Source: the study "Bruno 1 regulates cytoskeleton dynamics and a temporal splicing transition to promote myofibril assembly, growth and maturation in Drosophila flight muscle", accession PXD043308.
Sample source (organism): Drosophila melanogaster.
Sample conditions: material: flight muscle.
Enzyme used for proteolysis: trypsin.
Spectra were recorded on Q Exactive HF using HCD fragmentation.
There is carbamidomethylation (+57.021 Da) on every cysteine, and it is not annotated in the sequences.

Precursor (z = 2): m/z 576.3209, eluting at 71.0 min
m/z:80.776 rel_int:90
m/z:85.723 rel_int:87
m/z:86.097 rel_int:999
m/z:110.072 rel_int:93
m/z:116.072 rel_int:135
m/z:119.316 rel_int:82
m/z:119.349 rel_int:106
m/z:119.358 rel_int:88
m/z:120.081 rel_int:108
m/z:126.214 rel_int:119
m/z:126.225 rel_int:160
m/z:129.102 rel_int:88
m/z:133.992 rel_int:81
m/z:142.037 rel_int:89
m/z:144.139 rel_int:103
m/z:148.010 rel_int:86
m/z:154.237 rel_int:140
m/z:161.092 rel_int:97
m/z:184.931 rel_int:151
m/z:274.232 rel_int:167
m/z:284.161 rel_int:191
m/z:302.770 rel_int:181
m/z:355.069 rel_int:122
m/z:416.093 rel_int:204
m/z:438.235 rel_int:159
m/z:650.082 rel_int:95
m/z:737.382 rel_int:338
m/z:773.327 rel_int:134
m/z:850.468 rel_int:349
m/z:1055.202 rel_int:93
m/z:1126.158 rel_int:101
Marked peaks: y4 at 438.235, y7 at 737.382, y8 at 850.468, y1-H2O at 129.102, b3-H2O at 284.161, a2 at 161.092, imm L/I at 86.097, imm F at 120.081
Candidate: STLLDALSGFK
Assignment confidence: fairly confident
Close rivals: none
Theoretical neutral mass: 1150.6234 Da; Mass error: +3.3 ppm; Explained intensity: 46%; Cleavages seen: 3 of 10; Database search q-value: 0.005; Stretches of unproven order: S1-L3, D5-L7, S8-K11